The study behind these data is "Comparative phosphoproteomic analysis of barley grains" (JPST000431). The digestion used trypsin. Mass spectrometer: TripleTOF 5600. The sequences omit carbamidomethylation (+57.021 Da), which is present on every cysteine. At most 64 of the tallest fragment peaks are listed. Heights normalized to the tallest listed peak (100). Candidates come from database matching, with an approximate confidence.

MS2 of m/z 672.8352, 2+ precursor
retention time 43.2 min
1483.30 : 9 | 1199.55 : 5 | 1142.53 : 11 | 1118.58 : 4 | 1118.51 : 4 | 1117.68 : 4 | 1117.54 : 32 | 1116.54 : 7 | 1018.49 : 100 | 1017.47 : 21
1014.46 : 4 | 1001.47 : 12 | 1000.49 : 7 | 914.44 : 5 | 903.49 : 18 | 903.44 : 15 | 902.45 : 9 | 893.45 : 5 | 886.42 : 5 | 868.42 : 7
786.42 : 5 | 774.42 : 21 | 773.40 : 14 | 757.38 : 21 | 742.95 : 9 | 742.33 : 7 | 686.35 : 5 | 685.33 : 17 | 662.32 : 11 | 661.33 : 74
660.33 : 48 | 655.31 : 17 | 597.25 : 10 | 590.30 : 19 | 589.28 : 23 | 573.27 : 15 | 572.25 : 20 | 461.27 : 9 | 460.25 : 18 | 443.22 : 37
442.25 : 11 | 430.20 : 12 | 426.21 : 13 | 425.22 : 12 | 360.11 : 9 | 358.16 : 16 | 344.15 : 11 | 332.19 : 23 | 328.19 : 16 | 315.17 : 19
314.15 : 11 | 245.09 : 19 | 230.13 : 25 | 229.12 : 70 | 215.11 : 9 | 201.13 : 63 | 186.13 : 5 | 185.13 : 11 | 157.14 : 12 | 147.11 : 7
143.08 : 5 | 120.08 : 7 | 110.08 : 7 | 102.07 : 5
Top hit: DLVDEIAEQQGK (very high)
Formula: C56H93N15O23
Precursor mass error: -0.8 ppm
Bond coverage: 9 of 11
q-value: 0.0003
Observed mass: 1343.656 Da
Residues the ladder does not order: D1-L2, Q10-G11
Annotated peaks:
1483.30 : 9 <?> | 1199.55 : 5 <?> | 1142.53 : 11 <?> | 1118.58 : 4 <?> | 1118.51 : 4 <?> | 1117.68 : 4 <?> | 1117.54 : 32 <?> | 1116.54 : 7 <y10> | 1018.49 : 100 <?> | 1017.47 : 21 <y9>
1014.46 : 4 <?> | 1001.47 : 12 <?> | 1000.49 : 7 <?> | 914.44 : 5 <?> | 903.49 : 18 <?> | 903.44 : 15 <?> | 902.45 : 9 <y8> | 893.45 : 5 <?> | 886.42 : 5 <?> | 868.42 : 7 <?>
786.42 : 5 <?> | 774.42 : 21 <?> | 773.40 : 14 <y7> | 757.38 : 21 <?> | 742.95 : 9 <?> | 742.33 : 7 <?> | 686.35 : 5 <?> | 685.33 : 17 <b6> | 662.32 : 11 <?> | 661.33 : 74 <?>
660.33 : 48 <y6> | 655.31 : 17 <?> | 597.25 : 10 <?> | 590.30 : 19 <?> | 589.28 : 23 <y5> | 573.27 : 15 <?> | 572.25 : 20 <b5> | 461.27 : 9 <?> | 460.25 : 18 <y4> | 443.22 : 37 <b4>
442.25 : 11 <?> | 430.20 : 12 <?> | 426.21 : 13 <?> | 425.22 : 12 <?> | 360.11 : 9 <?> | 358.16 : 16 <DEI internal> | 344.15 : 11 <?> | 332.19 : 23 <y3> | 328.19 : 16 <b3> | 315.17 : 19 <y3-NH3>
314.15 : 11 <?> | 245.09 : 19 <?> | 230.13 : 25 <?> | 229.12 : 70 <b2> | 215.11 : 9 <?> | 201.13 : 63 <a2> | 186.13 : 5 <?> | 185.13 : 11 <?> | 157.14 : 12 <?> | 147.11 : 7 <y1>
143.08 : 5 <?> | 120.08 : 7 <?> | 110.08 : 7 <?> | 102.07 : 5 <?>